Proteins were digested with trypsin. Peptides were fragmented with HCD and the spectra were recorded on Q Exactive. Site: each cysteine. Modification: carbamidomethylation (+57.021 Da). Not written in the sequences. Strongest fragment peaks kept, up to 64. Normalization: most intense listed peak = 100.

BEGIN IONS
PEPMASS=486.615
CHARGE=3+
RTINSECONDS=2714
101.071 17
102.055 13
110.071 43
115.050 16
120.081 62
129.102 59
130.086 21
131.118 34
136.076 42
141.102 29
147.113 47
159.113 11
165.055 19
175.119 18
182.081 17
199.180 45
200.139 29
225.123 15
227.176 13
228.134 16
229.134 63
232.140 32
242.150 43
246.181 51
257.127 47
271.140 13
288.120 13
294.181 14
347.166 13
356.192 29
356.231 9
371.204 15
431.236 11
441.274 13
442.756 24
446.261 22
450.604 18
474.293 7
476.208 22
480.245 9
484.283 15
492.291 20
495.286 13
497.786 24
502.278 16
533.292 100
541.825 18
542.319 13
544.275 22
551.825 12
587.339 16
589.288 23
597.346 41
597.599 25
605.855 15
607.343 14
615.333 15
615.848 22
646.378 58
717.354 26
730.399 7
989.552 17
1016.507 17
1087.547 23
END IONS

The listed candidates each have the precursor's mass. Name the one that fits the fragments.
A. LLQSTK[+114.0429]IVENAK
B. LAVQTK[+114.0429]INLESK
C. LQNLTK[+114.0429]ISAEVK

Best fit: C
The b and y ions that match come to 2 for A, 1 for B and 10 for C.

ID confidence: 0.99
Fragment matches:
101.071,immonium Q
102.055,immonium E
129.102,y1-H2O
130.086,y1-NH3
147.113,y1
225.123,b2-NH3
242.150,b2
246.181,y2
288.120,int SAE
356.192,b3
446.261,y4
495.286,y8 2+
497.786,b8-H2O 2+
533.292,y5
551.825,y9 2+
646.378,y6
989.552,y8